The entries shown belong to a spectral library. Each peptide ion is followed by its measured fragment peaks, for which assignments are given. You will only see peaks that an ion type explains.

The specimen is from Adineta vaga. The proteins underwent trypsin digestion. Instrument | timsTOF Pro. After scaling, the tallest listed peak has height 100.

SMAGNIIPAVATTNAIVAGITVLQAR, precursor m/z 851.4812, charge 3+
356.193/13% (int(AGNI))
374.215/9% (y3)
442.267/9% (int(TVLQ))
444.155/12% (b5-NH3)
461.185/13% (b5)
487.297/22% (y4)
546.268/10% (a6)
574.267/37% (b6)
586.368/18% (y5)
659.353/9% (a7)
670.326/49% (b7-NH3)
687.349/41% (b7)
687.415/83% (y6)
800.500/36% (y7)
855.437/11% (b9)
857.520/100% (y8)
928.560/96% (y9)
954.499/10% (b10)
1027.630/74% (y10)
1108.591/11% (b12-H2O)
1140.701/21% (y11)
1323.678/13% (b14-H2O)
1412.725/32% (b15)
1525.804/9% (b16)
1866.082/23% (y19)
Reliability: 99%

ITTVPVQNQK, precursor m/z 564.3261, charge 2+
316.187/2% (b3)
325.187/1% (int(PVQ))
357.202/5% (y6++)
389.217/7% (y3)
397.247/4% (b4-H2O)
439.233/2% (int(PVQN))
499.263/1% (y9-NH3++)
500.250/5% (y4-NH3)
517.275/9% (y4)
567.292/5% (int(PVQNQ))
616.338/5% (y5)
713.395/100% (y6)
795.443/2% (y7-NH3)
812.462/6% (y7)
913.513/14% (y8)
1014.559/4% (y9)
Reliability: 99%

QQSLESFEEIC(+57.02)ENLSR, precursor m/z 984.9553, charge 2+
262.150/10% (y2)
439.232/18% (b4-H2O)
440.216/28% (b4-NH3)
457.242/11% (b4)
489.280/19% (y4)
586.285/40% (b5)
618.321/31% (y5)
673.313/16% (b6)
778.352/100% (y6)
891.431/45% (y7)
949.427/13% (b8)
1020.479/50% (y8)
1061.446/12% (b9-NH3)
1078.470/9% (b9)
1149.525/38% (y9)
1174.529/17% (b10-NH3)
1296.592/20% (y10)
1383.638/26% (y11)
1512.669/19% (y12)
Reliability: 99%

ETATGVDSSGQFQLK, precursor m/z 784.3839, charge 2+
284.125/4% (b3-H2O)
371.232/5% (y3-NH3)
373.174/8% (int(TGVD))
385.170/11% (b4-H2O)
442.194/18% (b5-H2O)
460.204/14% (b5)
531.277/14% (a6)
535.325/17% (y4)
541.262/24% (b6-H2O)
559.269/21% (b6)
646.358/5% (y5-NH3)
663.383/8% (y5)
669.341/16% (y13++)
674.300/11% (b7)
720.405/29% (y6)
743.316/10% (b8-H2O)
775.385/7% (precursor-H2O++)
807.438/30% (y7)
830.351/5% (b9-H2O)
887.374/5% (b10-H2O)
894.471/47% (y8)
991.480/12% (y9-H2O)
1009.495/100% (y9)
1108.565/15% (y10)
1148.563/7% (y11-NH3)
1165.588/65% (y11)
1266.633/35% (y12)
1319.661/21% (y13-H2O)
1337.680/6% (y13)
1338.676/6% (y13 isotope)
1567.757/28% (precursor)
Reliability: 99%

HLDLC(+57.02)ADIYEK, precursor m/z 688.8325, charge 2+
223.157/4% (a2)
251.151/5% (b2)
258.145/2% (y2-H2O)
276.154/5% (y2)
347.103/4% (int(C(+57.02)AD))
348.166/3% (b3-H2O)
366.183/7% (b3)
389.152/4% (int(DLC(+57.02)))
439.221/13% (y3)
479.263/5% (b4)
639.294/6% (b5)
679.827/3% (precursor-H2O++)
680.329/5% (precursor-H2O++ isotope)
710.329/3% (b6)
738.369/3% (y6)
807.353/2% (b7-H2O)
825.358/28% (b7)
898.403/5% (y7)
938.441/13% (b8)
1011.489/7% (y8)
1101.502/9% (b9)
1126.510/23% (y9)
1230.548/3% (b10)
1239.589/6% (y10)
1376.657/100% (precursor)
Reliability: 99%